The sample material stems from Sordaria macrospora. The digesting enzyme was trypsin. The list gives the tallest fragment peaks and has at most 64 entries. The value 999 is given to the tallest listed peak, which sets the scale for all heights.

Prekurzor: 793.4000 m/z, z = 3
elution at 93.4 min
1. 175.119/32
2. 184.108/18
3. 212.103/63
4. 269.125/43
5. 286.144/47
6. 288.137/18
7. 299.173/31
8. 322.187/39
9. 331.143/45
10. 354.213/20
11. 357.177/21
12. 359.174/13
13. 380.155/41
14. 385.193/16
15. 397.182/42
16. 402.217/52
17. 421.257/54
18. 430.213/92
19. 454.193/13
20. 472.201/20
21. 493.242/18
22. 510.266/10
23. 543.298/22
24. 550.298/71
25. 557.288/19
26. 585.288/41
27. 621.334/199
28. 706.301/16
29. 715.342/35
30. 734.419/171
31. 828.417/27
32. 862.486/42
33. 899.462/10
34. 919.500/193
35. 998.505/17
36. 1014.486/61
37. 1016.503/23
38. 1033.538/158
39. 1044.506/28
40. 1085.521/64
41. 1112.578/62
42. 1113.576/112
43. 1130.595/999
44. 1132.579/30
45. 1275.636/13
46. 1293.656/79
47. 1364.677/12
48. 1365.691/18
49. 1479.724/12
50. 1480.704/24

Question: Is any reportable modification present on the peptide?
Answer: No, nothing to report.

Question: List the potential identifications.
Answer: AAMGVIGDLADAYPNGQLAEVFR 0.99

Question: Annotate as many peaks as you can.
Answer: 1130.595 is y10 | 621.334 is y5 | 919.500 is y8 | 734.419 is y6 | 1033.538 is y9 | 1113.576 is y10-NH3 | 430.213 is b5 | 1293.656 is y11 | 550.298 is y4 | 1085.521 is b12 | 212.103 is int. PN | 1112.578 is y10-H2O | 1014.486 is b11 | 421.257 is y3 | 402.217 is a5 | 331.143 is b4 | 269.125 is int. PNG | 397.182 is int. PNGQ | 862.486 is y7 | 322.187 is y2 | 715.342 is b8 | 175.119 is y1 | 299.173 is int. GQL | 1044.506 is y20-NH3^2 | 828.417 is b9 | 1016.503 is y9-NH3 | 543.298 is b6 | 357.177 is int. GDLA | 557.288 is y10-NH3^2 | 1365.691 is y12+i | 288.137 is int. MGV | 184.108 is int. PN-CO | 359.174 is int. AMGV | 1275.636 is y11-H2O | 1364.677 is y12 | 1479.724 is y13 | 899.462 is b10 | 510.266 is int. PNGQL